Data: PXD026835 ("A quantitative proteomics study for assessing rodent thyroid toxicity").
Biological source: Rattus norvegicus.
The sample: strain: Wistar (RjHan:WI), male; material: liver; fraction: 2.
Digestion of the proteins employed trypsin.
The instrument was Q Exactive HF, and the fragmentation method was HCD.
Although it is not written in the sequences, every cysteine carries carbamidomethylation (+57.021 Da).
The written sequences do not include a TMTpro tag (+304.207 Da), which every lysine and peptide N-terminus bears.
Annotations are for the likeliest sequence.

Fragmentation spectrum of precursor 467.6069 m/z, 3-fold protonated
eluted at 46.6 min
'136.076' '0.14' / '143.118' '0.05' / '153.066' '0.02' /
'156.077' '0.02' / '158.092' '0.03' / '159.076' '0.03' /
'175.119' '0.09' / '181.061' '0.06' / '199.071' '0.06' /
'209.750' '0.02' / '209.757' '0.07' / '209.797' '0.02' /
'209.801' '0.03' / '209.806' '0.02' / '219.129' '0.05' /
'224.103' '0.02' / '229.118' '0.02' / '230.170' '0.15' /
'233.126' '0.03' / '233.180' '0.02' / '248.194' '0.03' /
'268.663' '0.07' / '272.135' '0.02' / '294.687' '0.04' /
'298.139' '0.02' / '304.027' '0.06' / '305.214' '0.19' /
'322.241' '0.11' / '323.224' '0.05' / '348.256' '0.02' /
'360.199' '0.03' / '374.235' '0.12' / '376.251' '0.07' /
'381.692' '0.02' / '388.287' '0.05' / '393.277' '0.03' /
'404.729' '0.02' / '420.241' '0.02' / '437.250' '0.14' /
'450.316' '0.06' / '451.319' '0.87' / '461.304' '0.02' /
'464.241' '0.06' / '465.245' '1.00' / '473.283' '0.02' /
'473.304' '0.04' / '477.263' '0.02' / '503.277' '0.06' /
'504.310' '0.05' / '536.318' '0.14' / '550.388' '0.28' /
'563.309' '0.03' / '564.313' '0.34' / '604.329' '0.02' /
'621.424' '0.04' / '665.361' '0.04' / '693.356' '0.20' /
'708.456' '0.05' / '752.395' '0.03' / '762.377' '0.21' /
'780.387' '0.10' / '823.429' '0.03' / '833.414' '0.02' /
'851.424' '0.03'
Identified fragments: 451.32 y1 | 550.39 y2 | 621.42 y3 | 708.46 y4 | 465.25 b1 | 564.31 b2 | 693.36 b3 | 780.39 b4 | 851.42 b5 | 762.38 b4-H2O | 833.41 b5-H2O | 437.25 a1 | 536.32 a2 | 665.36 a3 | 752.40 a4 | 823.43 a5 | 159.08 int. SA | 229.12 int. VE | 305.21 tag ion
Leading candidate: CVESAVK
Confidence: high
Mods: only the fixed ones
Calculated mass: 1399.7990 Da
Mass error: -0.1 ppm
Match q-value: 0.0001
Source protein: Glutathione S-transferase alpha-3 (Gsta3, P04904)